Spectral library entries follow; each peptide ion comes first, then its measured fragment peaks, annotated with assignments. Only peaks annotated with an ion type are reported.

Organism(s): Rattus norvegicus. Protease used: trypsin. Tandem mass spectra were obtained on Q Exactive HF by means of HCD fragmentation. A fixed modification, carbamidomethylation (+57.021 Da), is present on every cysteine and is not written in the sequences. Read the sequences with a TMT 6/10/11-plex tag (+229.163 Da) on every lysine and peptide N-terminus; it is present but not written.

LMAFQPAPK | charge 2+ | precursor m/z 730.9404
120.081 | 9 (Imm-F)
230.170 | 75 (intact tag)
315.260 | 16 (a1)
343.255 | 38 (b1)
376.276 | 39 (y1)
473.330 | 100 (y2)
474.298 | 24 (b2)
544.372 | 9 (y3)
545.330 | 36 (b3)
641.420 | 78 (y4)
692.402 | 32 (b4)
722.430 | 11 (p-NH3++)
752.453 | 14 (y5-NH3)
769.477 | 11 (y5)
792.465 | 13 (a5)
820.460 | 57 (b5)
916.550 | 13 (y6)
987.585 | 9 (y7)
988.554 | 20 (b7)
1118.627 | 10 (y8)
Assignment confidence: 99%

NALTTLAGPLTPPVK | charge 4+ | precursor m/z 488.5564
155.082 | 11 (int. GP)
230.171 | 31 (intact tag)
286.702 | 21 (y3++)
294.182 | 9 (int. PPV)
335.229 | 65 (y4++)
376.276 | 100 (y1)
415.250 | 29 (b2)
475.347 | 14 (y2)
528.334 | 21 (b3)
572.398 | 56 (y3)
611.371 | 11 (b4-H2O)
629.383 | 13 (b4)
669.451 | 51 (y4)
712.419 | 19 (b5-H2O)
730.430 | 22 (b5)
843.515 | 7 (b6)
971.583 | 14 (b8)
Assignment confidence: 99%

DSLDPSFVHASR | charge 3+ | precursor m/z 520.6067
110.072 | 100 (Imm-H)
120.081 | 55 (Imm-F)
175.119 | 17 (y1)
185.093 | 7 (int. PS)
230.171 | 30 (intact tag)
235.628 | 24 (y4++)
333.189 | 21 (y3)
432.230 | 14 (b2)
450.739 | 11 (y8++)
470.248 | 47 (y4)
545.315 | 18 (b3)
569.317 | 27 (y5)
660.341 | 91 (b4)
716.384 | 19 (y6)
803.417 | 17 (y7)
826.416 | 11 (b6-H2O)
844.425 | 15 (b6)
900.468 | 7 (y8)
Assignment confidence: 99%

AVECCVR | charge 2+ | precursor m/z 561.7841
112.087 | 13 (Imm-R-NH3)
133.042 | 14 (Imm-C(cam))
158.091 | 17 (y1-NH3)
175.119 | 100 (y1)
230.171 | 83 (intact tag)
273.210 | 26 (a1)
301.208 | 46 (b1)
529.325 | 29 (b3)
594.242 | 15 (y4)
689.340 | 16 (b4)
849.394 | 19 (b5)
Assignment confidence: 99%